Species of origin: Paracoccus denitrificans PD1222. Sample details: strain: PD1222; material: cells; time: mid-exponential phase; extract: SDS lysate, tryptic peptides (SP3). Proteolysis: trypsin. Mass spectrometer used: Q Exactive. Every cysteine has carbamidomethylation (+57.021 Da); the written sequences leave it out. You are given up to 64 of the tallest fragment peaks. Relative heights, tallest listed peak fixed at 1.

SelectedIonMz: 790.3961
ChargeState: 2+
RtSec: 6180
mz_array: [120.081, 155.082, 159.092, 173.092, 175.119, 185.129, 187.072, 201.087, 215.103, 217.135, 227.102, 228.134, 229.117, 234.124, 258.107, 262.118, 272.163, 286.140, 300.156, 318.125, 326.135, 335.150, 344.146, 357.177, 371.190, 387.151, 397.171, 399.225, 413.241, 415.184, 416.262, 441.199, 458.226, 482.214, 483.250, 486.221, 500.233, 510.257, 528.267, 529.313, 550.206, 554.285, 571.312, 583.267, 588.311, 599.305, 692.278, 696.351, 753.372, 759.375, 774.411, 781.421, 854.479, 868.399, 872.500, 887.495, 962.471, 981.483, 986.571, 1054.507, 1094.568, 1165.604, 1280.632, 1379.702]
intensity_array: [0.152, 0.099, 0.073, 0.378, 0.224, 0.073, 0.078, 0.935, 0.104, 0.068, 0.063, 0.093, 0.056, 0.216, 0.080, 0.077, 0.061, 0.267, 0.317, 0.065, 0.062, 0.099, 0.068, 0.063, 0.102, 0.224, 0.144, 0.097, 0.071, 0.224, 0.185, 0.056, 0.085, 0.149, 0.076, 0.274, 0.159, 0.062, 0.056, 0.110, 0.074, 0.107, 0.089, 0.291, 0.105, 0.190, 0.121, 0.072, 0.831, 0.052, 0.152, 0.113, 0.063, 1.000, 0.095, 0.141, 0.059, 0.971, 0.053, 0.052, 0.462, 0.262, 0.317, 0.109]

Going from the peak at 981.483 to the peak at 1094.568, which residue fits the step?
The spacing of 113.085 matches leucine or isoleucine (L/I), whose residue mass is 113.084.

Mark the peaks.
imm F at 120.081 | a(2) at 173.092 | y(1) at 175.119 | internal-AL at 185.129 | internal-DA at 187.072 | b(2) at 201.087 | internal-VD at 215.103 | internal-EV at 229.117 | a(3) at 272.163 | internal-VDA at 286.140 | b(3) at 300.156 | y(2)-NH3 at 318.125 | internal-EVD-H2O at 326.135 | y(2) at 335.150 | internal-EVD at 344.146 | b(4)-H2O at 397.171 | internal-VDAL at 399.225 | internal-DALI at 413.241 | b(4) at 415.184 | a(5) at 458.226 | y(3) at 482.214 | b(5) at 486.221 | a(6) at 571.312 | y(4) at 583.267 | b(6) at 599.305 | y(5) at 696.351 | y(6) at 753.372 | y(7) at 868.399 | y(8) at 981.483 | y(9) at 1094.568 | y(10) at 1165.604 | y(11) at 1280.632 | y(12) at 1379.702

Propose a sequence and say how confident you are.
AEVDALIDGLTFCR
Conf.: firm, 99%
Alternative assignments: none found

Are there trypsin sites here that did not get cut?
It has none.

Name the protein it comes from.
Cysteine desulfurase (Pden_3970, A1B942), residues 386 to 399.

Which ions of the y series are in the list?
y1, y2, y3, y4, y5, y6, y7, y8, y9, y10, y11 and y12.

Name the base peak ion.
At m/z 868.399 the ion is y(7), which denotes the last 7 residues (DGLTFCR), charge 1+.